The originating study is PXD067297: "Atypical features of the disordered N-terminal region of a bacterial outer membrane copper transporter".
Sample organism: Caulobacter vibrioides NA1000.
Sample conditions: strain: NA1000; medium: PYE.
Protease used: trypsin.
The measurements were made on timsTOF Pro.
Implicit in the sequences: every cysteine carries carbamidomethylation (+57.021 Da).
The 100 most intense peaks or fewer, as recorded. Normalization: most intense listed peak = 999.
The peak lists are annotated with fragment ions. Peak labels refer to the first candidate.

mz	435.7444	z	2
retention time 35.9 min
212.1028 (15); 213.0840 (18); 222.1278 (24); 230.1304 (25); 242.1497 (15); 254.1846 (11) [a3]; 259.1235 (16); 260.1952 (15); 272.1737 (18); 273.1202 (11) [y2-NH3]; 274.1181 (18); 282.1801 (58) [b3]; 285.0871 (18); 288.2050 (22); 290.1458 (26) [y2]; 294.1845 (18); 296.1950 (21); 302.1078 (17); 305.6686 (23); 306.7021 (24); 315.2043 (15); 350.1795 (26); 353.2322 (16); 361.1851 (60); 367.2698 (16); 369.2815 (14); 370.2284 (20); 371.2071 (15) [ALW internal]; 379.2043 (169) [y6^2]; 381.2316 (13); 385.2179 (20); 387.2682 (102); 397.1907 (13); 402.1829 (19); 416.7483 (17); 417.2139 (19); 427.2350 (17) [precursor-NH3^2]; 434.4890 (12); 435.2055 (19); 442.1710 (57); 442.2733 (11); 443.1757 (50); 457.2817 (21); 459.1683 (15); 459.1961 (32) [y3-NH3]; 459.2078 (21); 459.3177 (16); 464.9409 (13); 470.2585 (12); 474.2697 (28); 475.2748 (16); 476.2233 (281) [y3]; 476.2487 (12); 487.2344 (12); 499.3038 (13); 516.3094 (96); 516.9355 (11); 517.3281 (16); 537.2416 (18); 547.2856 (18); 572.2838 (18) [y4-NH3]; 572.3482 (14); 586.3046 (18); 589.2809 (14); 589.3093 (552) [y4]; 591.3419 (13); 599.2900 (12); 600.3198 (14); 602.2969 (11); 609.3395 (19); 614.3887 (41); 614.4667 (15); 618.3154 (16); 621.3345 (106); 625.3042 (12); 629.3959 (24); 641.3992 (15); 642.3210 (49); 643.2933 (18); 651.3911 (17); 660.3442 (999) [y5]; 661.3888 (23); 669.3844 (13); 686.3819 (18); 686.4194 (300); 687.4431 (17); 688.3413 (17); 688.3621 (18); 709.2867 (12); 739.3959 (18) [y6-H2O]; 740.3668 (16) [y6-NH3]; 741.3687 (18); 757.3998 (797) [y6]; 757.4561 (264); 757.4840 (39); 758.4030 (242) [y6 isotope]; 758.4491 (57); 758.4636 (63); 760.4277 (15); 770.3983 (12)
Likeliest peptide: LPALWDR
Est. probability: 99%
Modified residues: none
Molecular formula: C41H63N11O10
Theoretical neutral mass: 869.4759 Da
Error: -1.9 ppm
Explained intensity: 57%
Bonds covered: 5 of 6
Organism: Caulobacter vibrioides
Residues the ladder does not order: D6-R7
Likely co-fragmented peptide: IAGLEVLR/2 at m/z 435.77, with b3 at 242.1497; y2 at 288.2050; y3 at 387.2682; y5 at 629.3959; y6 at 686.4194; y7 at 757.4561